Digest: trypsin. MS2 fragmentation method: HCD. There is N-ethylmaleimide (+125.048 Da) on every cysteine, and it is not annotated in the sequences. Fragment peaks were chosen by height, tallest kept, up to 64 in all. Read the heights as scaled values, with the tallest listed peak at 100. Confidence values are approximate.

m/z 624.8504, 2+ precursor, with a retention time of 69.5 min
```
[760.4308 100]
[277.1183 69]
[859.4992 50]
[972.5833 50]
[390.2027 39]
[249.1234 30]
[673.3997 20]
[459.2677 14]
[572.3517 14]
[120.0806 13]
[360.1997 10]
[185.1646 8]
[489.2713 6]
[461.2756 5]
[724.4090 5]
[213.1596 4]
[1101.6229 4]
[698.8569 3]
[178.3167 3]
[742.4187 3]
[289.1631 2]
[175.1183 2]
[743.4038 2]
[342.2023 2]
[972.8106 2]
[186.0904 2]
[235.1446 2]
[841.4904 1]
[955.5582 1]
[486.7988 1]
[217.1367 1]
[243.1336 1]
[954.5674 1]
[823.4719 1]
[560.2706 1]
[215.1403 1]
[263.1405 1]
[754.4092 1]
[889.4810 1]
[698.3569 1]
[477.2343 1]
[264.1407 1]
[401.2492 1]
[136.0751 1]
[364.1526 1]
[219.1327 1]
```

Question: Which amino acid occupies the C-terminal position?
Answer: It is arginine (R).

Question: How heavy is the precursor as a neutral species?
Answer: Neutral mass = 2 × (m/z − 1.00728) = 1247.686 Da.

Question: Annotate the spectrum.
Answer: 120.0806: F immonium | 175.1183: y(1) | 185.1646: int(LV-CO) | 213.1596: int(LV) | 215.1403: int(TL) | 243.1336: int(EL) | 249.1234: a(2) | 277.1183: b(2) | 289.1631: y(2) | 342.2023: int(ELV) | 360.1997: y(3) | 390.2027: b(3) | 459.2677: y(4) | 461.2756: a(4) | 486.7988: y(9)++ | 489.2713: b(4) | 572.3517: y(5) | 673.3997: y(6) | 742.4187: y(7)-H2O | 743.4038: y(7)-NH3 | 760.4308: y(7) | 841.4904: y(8)-H2O | 859.4992: y(8) | 954.5674: y(9)-H2O | 955.5582: y(9)-NH3 | 972.5833: y(9) | 1101.6229: y(10)

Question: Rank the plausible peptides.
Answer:
- FELVSTLVANR, 99%

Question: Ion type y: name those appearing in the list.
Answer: y1, y2, y3, y4, y5, y6, y7, y8, y9 and y10.